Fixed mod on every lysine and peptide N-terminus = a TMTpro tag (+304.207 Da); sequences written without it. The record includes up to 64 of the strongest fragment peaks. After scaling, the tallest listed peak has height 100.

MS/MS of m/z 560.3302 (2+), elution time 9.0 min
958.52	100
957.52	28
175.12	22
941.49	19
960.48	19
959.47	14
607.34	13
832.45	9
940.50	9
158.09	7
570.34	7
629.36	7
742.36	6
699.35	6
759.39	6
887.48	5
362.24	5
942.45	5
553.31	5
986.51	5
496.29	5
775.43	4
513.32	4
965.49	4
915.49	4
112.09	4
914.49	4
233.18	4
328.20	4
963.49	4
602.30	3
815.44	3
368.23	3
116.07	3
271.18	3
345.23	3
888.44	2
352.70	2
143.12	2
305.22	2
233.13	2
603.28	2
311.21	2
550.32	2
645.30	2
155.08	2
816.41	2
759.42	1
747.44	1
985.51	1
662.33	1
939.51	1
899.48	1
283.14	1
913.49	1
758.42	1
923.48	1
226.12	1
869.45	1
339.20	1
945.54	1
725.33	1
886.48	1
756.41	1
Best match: GSTGPAGIR
Confidence: very strong, 99%
PTMs: only the fixed ones; Calculated mass: 1118.6369 Da; Bond coverage: 6 of 8; Observed mass: 1118.646 Da; Order taken from the database: S2-T3, P5-A6
Fragment annotation:
m/z 175.12: y1
m/z 345.23: y3
m/z 513.32: y5
m/z 570.34: y6
m/z 758.42: y8
m/z 362.24: b1
m/z 550.32: b3
m/z 607.34: b4
m/z 775.43: b6
m/z 832.45: b7
m/z 945.54: b8
m/z 158.09: y1-NH3
m/z 271.18: y2-NH3
m/z 328.20: y3-NH3
m/z 496.29: y5-NH3
m/z 553.31: y6-NH3
m/z 747.44: a6
m/z 226.12: internal-GPA
m/z 283.14: internal-GPAG
m/z 339.20: internal-PAGI
m/z 112.09: immonium R-NH3
m/z 305.22: cleaved tag

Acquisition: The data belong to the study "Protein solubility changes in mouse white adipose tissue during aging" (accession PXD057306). The biological source of the sample is Mus musculus. Conditions of this sample: run type: fraction series; material: white adipose tissue; fraction: basic pH reverse phase fraction 19. The proteins underwent trypsin digestion. Instrument: Q Exactive HF, HCD.